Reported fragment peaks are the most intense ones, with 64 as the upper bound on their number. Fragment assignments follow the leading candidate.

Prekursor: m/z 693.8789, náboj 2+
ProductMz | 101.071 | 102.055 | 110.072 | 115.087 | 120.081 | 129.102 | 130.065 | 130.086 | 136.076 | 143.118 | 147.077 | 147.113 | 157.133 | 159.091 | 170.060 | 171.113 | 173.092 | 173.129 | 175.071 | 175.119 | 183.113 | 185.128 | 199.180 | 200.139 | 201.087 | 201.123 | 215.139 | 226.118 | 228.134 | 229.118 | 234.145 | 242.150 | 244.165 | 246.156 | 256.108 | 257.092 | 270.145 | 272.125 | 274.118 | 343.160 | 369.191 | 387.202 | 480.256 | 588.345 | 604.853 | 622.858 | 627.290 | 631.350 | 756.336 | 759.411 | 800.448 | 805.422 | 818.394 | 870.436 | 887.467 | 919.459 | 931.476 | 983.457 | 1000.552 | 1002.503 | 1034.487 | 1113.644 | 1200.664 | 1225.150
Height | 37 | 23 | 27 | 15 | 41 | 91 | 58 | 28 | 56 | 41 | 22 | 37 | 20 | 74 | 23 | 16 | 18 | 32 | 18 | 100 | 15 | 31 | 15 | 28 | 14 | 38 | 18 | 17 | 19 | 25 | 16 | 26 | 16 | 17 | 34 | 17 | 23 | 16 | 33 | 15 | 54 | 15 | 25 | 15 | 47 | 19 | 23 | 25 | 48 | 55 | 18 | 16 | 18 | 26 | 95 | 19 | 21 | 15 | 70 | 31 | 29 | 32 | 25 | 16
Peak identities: 175.119 = y1 +R; 246.156 = y2 +A; 631.350 = y5 +QK(+27.99)T; 759.411 = y6 +Q; 887.467 = y7 +Q; 1000.552 = y8 +L; 1113.644 = y9 +L; 1200.664 = y10 +S; 274.118 = b2 +WS; 387.202 = b3 +L; 870.436 = y7-NH3; 256.108 = b2-H2O; 369.191 = b3-H2O; 101.071 = imm Q; 159.091 = imm W
Sequence: WSLLQQQK(+27.99)TAR
Certainty: strong
Modified residues: formylation on K8 | Molecular formula: C61H99N19O18 | Monoisotopic mass: 1385.7415 Da | Precursor mass error: +1.2 ppm | Share of listed intensity explained: 35% | Cleavages seen: 8 of 10 | Source protein: Keratin, type II cytoskeletal 8 (KRT8, P05787) | Position in protein: 123-133 | Taxon: Homo sapiens | Stretches of unproven order: Q7-T9

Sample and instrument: Organism of origin: Homo sapiens. Sample conditions: material: lung tissue, laser capture microdissected; clinical group: non-fibrotic control. The proteins were cleaved with trypsin. Instrument used: Q Exactive HF. Fragmentation used: HCD.